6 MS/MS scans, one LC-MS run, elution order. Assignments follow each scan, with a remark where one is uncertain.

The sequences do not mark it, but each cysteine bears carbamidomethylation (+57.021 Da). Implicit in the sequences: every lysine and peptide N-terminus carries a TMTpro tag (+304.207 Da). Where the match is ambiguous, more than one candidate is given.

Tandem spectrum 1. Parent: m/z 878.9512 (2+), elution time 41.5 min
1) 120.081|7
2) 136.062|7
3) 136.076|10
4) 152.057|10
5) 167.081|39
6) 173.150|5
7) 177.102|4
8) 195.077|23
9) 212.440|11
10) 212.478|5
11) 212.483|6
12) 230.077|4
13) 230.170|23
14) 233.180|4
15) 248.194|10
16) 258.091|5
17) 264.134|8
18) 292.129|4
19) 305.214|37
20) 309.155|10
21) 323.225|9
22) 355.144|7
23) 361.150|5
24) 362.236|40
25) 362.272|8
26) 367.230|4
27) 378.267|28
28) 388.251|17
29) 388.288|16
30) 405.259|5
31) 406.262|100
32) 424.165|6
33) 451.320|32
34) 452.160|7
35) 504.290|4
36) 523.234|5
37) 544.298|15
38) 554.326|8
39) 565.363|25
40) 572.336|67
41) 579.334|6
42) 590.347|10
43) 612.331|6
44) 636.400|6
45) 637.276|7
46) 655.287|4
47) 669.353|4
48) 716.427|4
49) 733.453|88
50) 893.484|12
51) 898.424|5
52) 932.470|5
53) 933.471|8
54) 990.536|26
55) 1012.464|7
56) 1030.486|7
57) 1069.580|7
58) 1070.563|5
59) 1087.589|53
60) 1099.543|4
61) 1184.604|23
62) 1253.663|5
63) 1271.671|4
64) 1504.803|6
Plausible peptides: {"TPS(ph)PPCPANK": "probable, 95%"}
PTMs: phosphorylation on S3
Precursor mass error: +0.1 ppm
From protein: Inner centromere protein (Incenp, Q9WU62)
Species: Mus musculus
Observed mass: 1755.888 Da
Order not fixed by the main ion series: P2-S3
Peaks accounted for:
1) 120.081|7 ?
2) 136.062|7 ?
3) 136.076|10 ?
4) 152.057|10 ?
5) 167.081|39 ?
6) 173.150|5 ?
7) 177.102|4 ?
8) 195.077|23 ?
9) 212.440|11 ?
10) 212.478|5 ?
11) 212.483|6 ?
12) 230.077|4 ?
13) 230.170|23 ?
14) 233.180|4 ?
15) 248.194|10 ?
16) 258.091|5 PC internal
17) 264.134|8 ?
18) 292.129|4 ?
19) 305.214|37 intact tag
20) 309.155|10 ?
21) 323.225|9 ?
22) 355.144|7 PPC internal
23) 361.150|5 ?
24) 362.236|40 ?
25) 362.272|8 ?
26) 367.230|4 ?
27) 378.267|28 a1
28) 388.251|17 ?
29) 388.288|16 ?
30) 405.259|5 ?
31) 406.262|100 b1
32) 424.165|6 ?
33) 451.320|32 y1
34) 452.160|7 ?
35) 504.290|4 ?
36) 523.234|5 PPCPA internal
37) 544.298|15 y7++
38) 554.326|8 ?
39) 565.363|25 y2
40) 572.336|67 b3-H3PO4
41) 579.334|6 ?
42) 590.347|10 ?
43) 612.331|6 ?
44) 636.400|6 y3
45) 637.276|7 PPCPAN internal
46) 655.287|4 ?
47) 669.353|4 ?
48) 716.427|4 y4-NH3
49) 733.453|88 y4
50) 893.484|12 y5
51) 898.424|5 ?
52) 932.470|5 ?
53) 933.471|8 ?
54) 990.536|26 y6
55) 1012.464|7 ?
56) 1030.486|7 ?
57) 1069.580|7 ?
58) 1070.563|5 y7-NH3
59) 1087.589|53 y7
60) 1099.543|4 ?
61) 1184.604|23 ?
62) 1253.663|5 y9-H3PO4
63) 1271.671|4 ?
64) 1504.803|6 ?

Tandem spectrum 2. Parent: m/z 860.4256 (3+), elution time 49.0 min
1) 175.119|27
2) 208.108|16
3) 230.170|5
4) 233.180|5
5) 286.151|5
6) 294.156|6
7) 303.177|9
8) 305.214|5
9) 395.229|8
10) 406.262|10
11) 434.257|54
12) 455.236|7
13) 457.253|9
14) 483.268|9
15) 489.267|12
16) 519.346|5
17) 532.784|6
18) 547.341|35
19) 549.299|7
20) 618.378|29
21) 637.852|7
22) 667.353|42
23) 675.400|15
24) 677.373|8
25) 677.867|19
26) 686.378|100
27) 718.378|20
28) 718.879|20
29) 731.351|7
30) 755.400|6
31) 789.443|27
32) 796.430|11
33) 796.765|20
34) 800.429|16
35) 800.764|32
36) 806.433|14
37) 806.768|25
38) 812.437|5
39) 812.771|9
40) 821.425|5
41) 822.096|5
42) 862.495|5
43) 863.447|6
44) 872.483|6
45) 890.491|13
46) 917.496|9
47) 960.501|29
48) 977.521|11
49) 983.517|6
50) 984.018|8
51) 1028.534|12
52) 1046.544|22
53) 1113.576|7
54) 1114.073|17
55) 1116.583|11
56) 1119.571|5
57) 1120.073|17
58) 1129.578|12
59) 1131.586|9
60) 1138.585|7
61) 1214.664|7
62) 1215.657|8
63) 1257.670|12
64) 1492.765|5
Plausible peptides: {"ELAGNTSS(ph)PPLSPGRPSPM(ox)QR": "probable, 95%"}
PTMs: phosphorylation on S8 and oxidation on M19
Precursor mass error: +0.6 ppm
From protein: BCL11 transcription factor A (Bcl11a, Q9QYE3)
Species: Mus musculus
Observed mass: 2578.255 Da
Order not fixed by the main ion series: P9-R15, P16-M19
Peaks accounted for:
1) 175.119|27 y1
2) 208.108|16 ?
3) 230.170|5 ?
4) 233.180|5 ?
5) 286.151|5 y2-NH3
6) 294.156|6 ?
7) 303.177|9 y2
8) 305.214|5 intact tag
9) 395.229|8 PPLS internal
10) 406.262|10 a1
11) 434.257|54 b1
12) 455.236|7 ?
13) 457.253|9 ?
14) 483.268|9 y4-CH4SO
15) 489.267|12 ?
16) 519.346|5 a2
17) 532.784|6 ?
18) 547.341|35 b2
19) 549.299|7 PPLSPG internal
20) 618.378|29 b3
21) 637.852|7 ?
22) 667.353|42 y6-CH4SO
23) 675.400|15 b4
24) 677.373|8 ?
25) 677.867|19 ?
26) 686.378|100 y13-CH4SO++
27) 718.378|20 y13++
28) 718.879|20 y13++ isotope
29) 731.351|7 y6
30) 755.400|6 ?
31) 789.443|27 b5
32) 796.430|11 ?
33) 796.765|20 ?
34) 800.429|16 ?
35) 800.764|32 ?
36) 806.433|14 ?
37) 806.768|25 ?
38) 812.437|5 ?
39) 812.771|9 ?
40) 821.425|5 ?
41) 822.096|5 ?
42) 862.495|5 a6
43) 863.447|6 ?
44) 872.483|6 b6-H2O
45) 890.491|13 b6
46) 917.496|9 ?
47) 960.501|29 b7-NH3
48) 977.521|11 b7
49) 983.517|6 ?
50) 984.018|8 ?
51) 1028.534|12 ?
52) 1046.544|22 b8-H3PO4
53) 1113.576|7 ?
54) 1114.073|17 ?
55) 1116.583|11 ?
56) 1119.571|5 ?
57) 1120.073|17 ?
58) 1129.578|12 ?
59) 1131.586|9 ?
60) 1138.585|7 ?
61) 1214.664|7 ?
62) 1215.657|8 ?
63) 1257.670|12 ?
64) 1492.765|5 ?

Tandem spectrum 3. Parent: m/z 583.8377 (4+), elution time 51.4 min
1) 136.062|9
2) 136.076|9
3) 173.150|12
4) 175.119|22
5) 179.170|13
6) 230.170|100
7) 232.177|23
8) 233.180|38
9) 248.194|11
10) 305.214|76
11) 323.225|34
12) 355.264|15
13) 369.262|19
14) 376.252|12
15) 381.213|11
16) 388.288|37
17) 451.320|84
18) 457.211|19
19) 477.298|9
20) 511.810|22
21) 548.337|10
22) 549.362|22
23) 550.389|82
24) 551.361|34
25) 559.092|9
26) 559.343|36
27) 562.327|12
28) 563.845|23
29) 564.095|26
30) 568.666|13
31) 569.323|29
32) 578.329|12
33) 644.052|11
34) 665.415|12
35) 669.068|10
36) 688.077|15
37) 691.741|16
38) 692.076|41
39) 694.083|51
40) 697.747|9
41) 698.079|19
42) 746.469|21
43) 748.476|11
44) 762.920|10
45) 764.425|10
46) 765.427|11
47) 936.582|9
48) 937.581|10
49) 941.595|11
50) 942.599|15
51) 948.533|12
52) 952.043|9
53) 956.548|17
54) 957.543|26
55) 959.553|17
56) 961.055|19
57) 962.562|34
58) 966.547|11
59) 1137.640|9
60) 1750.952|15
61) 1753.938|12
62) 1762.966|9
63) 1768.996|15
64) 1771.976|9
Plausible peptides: {"KSES(ph)DKDVK": "probable, 95%"}
PTMs: phosphorylation on S4
Precursor mass error: +1.0 ppm
From protein: Serine and arginine-rich splicing factor 11 (Srsf11, E9Q6E5)
Species: Mus musculus
Observed mass: 2331.322 Da
Order not fixed by the main ion series: S2-E3, S4-D5
Peaks accounted for:
1) 136.062|9 ?
2) 136.076|9 ?
3) 173.150|12 ?
4) 175.119|22 ?
5) 179.170|13 ?
6) 230.170|100 ?
7) 232.177|23 ?
8) 233.180|38 ?
9) 248.194|11 ?
10) 305.214|76 intact tag
11) 323.225|34 ?
12) 355.264|15 ?
13) 369.262|19 b1++
14) 376.252|12 ?
15) 381.213|11 ?
16) 388.288|37 ?
17) 451.320|84 y1
18) 457.211|19 ?
19) 477.298|9 b3++
20) 511.810|22 b4-H3PO4++
21) 548.337|10 ?
22) 549.362|22 y4++
23) 550.389|82 y2
24) 551.361|34 ?
25) 559.092|9 ?
26) 559.343|36 parent-H3PO4++++
27) 562.327|12 ?
28) 563.845|23 ?
29) 564.095|26 ?
30) 568.666|13 ?
31) 569.323|29 b5-H3PO4++
32) 578.329|12 ?
33) 644.052|11 ?
34) 665.415|12 y3
35) 669.068|10 ?
36) 688.077|15 ?
37) 691.741|16 ?
38) 692.076|41 ?
39) 694.083|51 ?
40) 697.747|9 ?
41) 698.079|19 ?
42) 746.469|21 ?
43) 748.476|11 ?
44) 762.920|10 ?
45) 764.425|10 ?
46) 765.427|11 ?
47) 936.582|9 ?
48) 937.581|10 ?
49) 941.595|11 ?
50) 942.599|15 ?
51) 948.533|12 ?
52) 952.043|9 ?
53) 956.548|17 ?
54) 957.543|26 ?
55) 959.553|17 ?
56) 961.055|19 ?
57) 962.562|34 ?
58) 966.547|11 ?
59) 1137.640|9 b5-H3PO4
60) 1750.952|15 ?
61) 1753.938|12 ?
62) 1762.966|9 ?
63) 1768.996|15 ?
64) 1771.976|9 ?

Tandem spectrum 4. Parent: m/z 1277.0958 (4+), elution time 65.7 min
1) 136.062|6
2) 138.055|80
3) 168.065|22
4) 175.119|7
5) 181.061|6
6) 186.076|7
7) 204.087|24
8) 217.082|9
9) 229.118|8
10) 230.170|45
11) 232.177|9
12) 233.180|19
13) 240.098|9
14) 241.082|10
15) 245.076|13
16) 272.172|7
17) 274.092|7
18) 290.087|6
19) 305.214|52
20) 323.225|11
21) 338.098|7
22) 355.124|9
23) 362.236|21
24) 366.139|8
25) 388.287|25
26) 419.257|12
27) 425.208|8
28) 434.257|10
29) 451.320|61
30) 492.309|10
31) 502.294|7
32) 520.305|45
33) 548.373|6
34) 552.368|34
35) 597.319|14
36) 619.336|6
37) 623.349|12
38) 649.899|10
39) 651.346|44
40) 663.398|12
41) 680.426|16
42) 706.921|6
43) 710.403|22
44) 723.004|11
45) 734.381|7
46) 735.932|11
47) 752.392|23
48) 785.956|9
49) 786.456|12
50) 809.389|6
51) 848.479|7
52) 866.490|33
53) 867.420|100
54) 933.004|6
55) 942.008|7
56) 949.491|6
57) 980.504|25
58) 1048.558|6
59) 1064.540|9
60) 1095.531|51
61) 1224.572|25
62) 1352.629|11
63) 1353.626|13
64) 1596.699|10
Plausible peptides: {"GGTMTDLDEQDDESM(ox)ETTGKDEDENS(ph)TGNKGEQTK": "uncertain, 60%", "GGTMTDLDEQDDES(ph)M(ox)ETTGKDEDENSTGNKGEQTK": "outside chance, 15%", "GGTMTDLDEQDDESM(ox)ET(ph)TGKDEDENSTGNKGEQTK": "outside chance, 10%", "GGTMTDLDEQDDESM(ox)ETT(ph)GKDEDENSTGNKGEQTK": "outside chance, 10%"}
These differ only in where the modification sits.
From protein: SWI/SNF complex subunit SMARCC2 (Smarcc2, Q6PDG5)
Species: Mus musculus
Observed mass: 5104.354 Da
Peaks accounted for under the best match:
1) 136.062|6 ?
2) 138.055|80 ?
3) 168.065|22 ?
4) 175.119|7 ?
5) 181.061|6 ?
6) 186.076|7 ?
7) 204.087|24 ?
8) 217.082|9 TD internal
9) 229.118|8 DL internal
10) 230.170|45 ?
11) 232.177|9 ?
12) 233.180|19 ?
13) 240.098|9 ?
14) 241.082|10 ?
15) 245.076|13 DE internal
16) 272.172|7 ?
17) 274.092|7 ?
18) 290.087|6 ?
19) 305.214|52 intact tag
20) 323.225|11 ?
21) 338.098|7 ?
22) 355.124|9 ?
23) 362.236|21 b1
24) 366.139|8 ?
25) 388.287|25 ?
26) 419.257|12 b2
27) 425.208|8 ?
28) 434.257|10 ?
29) 451.320|61 y1
30) 492.309|10 a3
31) 502.294|7 b3-H2O
32) 520.305|45 b3
33) 548.373|6 ?
34) 552.368|34 y2
35) 597.319|14 ?
36) 619.336|6 ?
37) 623.349|12 a4
38) 649.899|10 y6++
39) 651.346|44 b4
40) 663.398|12 y3-NH3
41) 680.426|16 y3
42) 706.921|6 y7++
43) 710.403|22 ?
44) 723.004|11 ?
45) 734.381|7 b5-H2O
46) 735.932|11 ?
47) 752.392|23 b5
48) 785.956|9 y9++
49) 786.456|12 y9++ isotope
50) 809.389|6 ?
51) 848.479|7 y5-H2O
52) 866.490|33 y5
53) 867.420|100 b6
54) 933.004|6 ?
55) 942.008|7 y12-H3PO4++
56) 949.491|6 ?
57) 980.504|25 b7
58) 1048.558|6 ?
59) 1064.540|9 ?
60) 1095.531|51 b8
61) 1224.572|25 b9
62) 1352.629|11 b10
63) 1353.626|13 b10 isotope
64) 1596.699|10 ?

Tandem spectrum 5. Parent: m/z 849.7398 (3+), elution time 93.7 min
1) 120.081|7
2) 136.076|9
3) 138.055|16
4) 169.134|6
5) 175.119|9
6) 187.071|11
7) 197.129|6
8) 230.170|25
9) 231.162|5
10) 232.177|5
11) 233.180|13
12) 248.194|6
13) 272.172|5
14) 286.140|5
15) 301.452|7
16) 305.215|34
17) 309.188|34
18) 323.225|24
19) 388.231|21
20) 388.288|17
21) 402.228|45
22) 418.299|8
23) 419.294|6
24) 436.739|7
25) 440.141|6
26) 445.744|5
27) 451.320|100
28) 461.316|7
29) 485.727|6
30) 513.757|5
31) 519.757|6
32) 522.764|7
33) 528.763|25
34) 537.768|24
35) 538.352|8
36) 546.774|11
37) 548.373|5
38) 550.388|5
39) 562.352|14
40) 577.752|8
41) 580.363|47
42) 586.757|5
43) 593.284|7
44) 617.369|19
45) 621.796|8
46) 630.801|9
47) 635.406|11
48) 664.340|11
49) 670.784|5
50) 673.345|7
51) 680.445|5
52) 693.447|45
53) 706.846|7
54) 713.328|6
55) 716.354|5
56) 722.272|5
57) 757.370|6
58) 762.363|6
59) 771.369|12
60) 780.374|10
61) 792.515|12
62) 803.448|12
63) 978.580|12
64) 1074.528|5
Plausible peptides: {"RSS(ph)WSS(ph)DEGIGEVLEK": "uncertain, 40%", "RSS(ph)WS(ph)SDEGIGEVLEK": "outside chance, 35%", "RS(ph)SWSS(ph)DEGIGEVLEK": "outside chance, 15%", "RS(ph)SWS(ph)SDEGIGEVLEK": "outside chance, 10%"}
These differ only in where the modification sits.
From protein: Transmembrane protein 94 (Tmem94, Q7TSH8)
Species: Mus musculus
Observed mass: 2546.198 Da
Peaks accounted for under the best match:
1) 120.081|7 ?
2) 136.076|9 ?
3) 138.055|16 ?
4) 169.134|6 ?
5) 175.119|9 ?
6) 187.071|11 EG internal
7) 197.129|6 ?
8) 230.170|25 ?
9) 231.162|5 b1++
10) 232.177|5 ?
11) 233.180|13 ?
12) 248.194|6 ?
13) 272.172|5 ?
14) 286.140|5 GEV internal
15) 301.452|7 ?
16) 305.215|34 intact tag
17) 309.188|34 b3-H3PO4++
18) 323.225|24 ?
19) 388.231|21 ?
20) 388.288|17 ?
21) 402.228|45 b4-H3PO4++
22) 418.299|8 ?
23) 419.294|6 ?
24) 436.739|7 ?
25) 440.141|6 ?
26) 445.744|5 b5-H3PO4++
27) 451.320|100 y1
28) 461.316|7 b1
29) 485.727|6 b5-H2O++
30) 513.757|5 ?
31) 519.757|6 ?
32) 522.764|7 ?
33) 528.763|25 ?
34) 537.768|24 ?
35) 538.352|8 ?
36) 546.774|11 ?
37) 548.373|5 ?
38) 550.388|5 ?
39) 562.352|14 y2-H2O
40) 577.752|8 ?
41) 580.363|47 y2
42) 586.757|5 b7-H3PO4++
43) 593.284|7 ?
44) 617.369|19 b3-H3PO4
45) 621.796|8 ?
46) 630.801|9 ?
47) 635.406|11 ?
48) 664.340|11 ?
49) 670.784|5 ?
50) 673.345|7 ?
51) 680.445|5 ?
52) 693.447|45 y3
53) 706.846|7 ?
54) 713.328|6 ?
55) 716.354|5 ?
56) 722.272|5 ?
57) 757.370|6 ?
58) 762.363|6 ?
59) 771.369|12 y11-H2O++
60) 780.374|10 y11++
61) 792.515|12 y4
62) 803.448|12 b4-H3PO4
63) 978.580|12 y6
64) 1074.528|5 ?

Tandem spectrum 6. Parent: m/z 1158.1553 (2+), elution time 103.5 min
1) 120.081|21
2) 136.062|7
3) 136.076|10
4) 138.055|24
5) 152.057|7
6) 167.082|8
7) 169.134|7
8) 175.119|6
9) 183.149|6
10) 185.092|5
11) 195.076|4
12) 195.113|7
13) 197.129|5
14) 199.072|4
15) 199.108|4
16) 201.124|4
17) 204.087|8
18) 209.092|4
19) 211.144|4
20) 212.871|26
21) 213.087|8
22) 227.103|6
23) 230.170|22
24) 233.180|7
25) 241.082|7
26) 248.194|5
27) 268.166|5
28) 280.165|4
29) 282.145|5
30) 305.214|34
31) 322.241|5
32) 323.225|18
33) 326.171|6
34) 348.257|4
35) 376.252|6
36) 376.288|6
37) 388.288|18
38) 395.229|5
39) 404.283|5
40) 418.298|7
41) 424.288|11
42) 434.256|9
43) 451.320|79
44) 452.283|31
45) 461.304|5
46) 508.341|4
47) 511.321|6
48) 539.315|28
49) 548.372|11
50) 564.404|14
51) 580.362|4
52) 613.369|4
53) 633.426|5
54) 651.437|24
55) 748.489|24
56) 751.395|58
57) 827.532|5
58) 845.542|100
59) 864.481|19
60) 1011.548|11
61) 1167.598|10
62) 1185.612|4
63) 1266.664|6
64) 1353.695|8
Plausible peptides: {"FSPDIFSSVSVPPSLK": "probable, 90%"}
PTMs: only the fixed ones
Precursor mass error: -4.7 ppm
From protein: Enhancer of mRNA-decapping protein 4 (Edc4, Q3UJB9)
Species: Mus musculus
Observed mass: 2314.296 Da
Order not fixed by the main ion series: P3-D4, V9-V11
Peaks accounted for:
1) 120.081|21 imm(F)
2) 136.062|7 ?
3) 136.076|10 ?
4) 138.055|24 ?
5) 152.057|7 ?
6) 167.082|8 SP-H2O internal
7) 169.134|7 VP-CO internal
8) 175.119|6 ?
9) 183.149|6 ?
10) 185.092|5 SP internal
11) 195.076|4 ?
12) 195.113|7 PP internal
13) 197.129|5 VP internal
14) 199.072|4 ?
15) 199.108|4 ?
16) 201.124|4 SL internal
17) 204.087|8 ?
18) 209.092|4 ?
19) 211.144|4 ?
20) 212.871|26 ?
21) 213.087|8 PD internal
22) 227.103|6 ?
23) 230.170|22 ?
24) 233.180|7 ?
25) 241.082|7 ?
26) 248.194|5 ?
27) 268.166|5 ?
28) 280.165|4 ?
29) 282.145|5 PPS internal
30) 305.214|34 intact tag
31) 322.241|5 ?
32) 323.225|18 ?
33) 326.171|6 PDI internal
34) 348.257|4 ?
35) 376.252|6 ?
36) 376.288|6 ?
37) 388.288|18 ?
38) 395.229|5 PPSL internal
39) 404.283|5 ?
40) 418.298|7 ?
41) 424.288|11 a1
42) 434.256|9 ?
43) 451.320|79 y1
44) 452.283|31 b1
45) 461.304|5 ?
46) 508.341|4 ?
47) 511.321|6 a2
48) 539.315|28 b2
49) 548.372|11 ?
50) 564.404|14 y2
51) 580.362|4 ?
52) 613.369|4 ?
53) 633.426|5 y3-H2O
54) 651.437|24 y3
55) 748.489|24 y4
56) 751.395|58 b4
57) 827.532|5 y5-H2O
58) 845.542|100 y5
59) 864.481|19 b5
60) 1011.548|11 b6
61) 1167.598|10 b8-H2O
62) 1185.612|4 b8
63) 1266.664|6 b9-H2O
64) 1353.695|8 b10-H2O

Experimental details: The sample was sourced from Mus musculus. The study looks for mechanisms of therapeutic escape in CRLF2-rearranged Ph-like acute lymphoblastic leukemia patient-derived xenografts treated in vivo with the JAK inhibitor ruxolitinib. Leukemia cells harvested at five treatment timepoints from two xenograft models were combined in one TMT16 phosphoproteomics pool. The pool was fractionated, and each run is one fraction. The proteins were cleaved with trypsin. MS instrument: Q Exactive HF | fragmentation: HCD.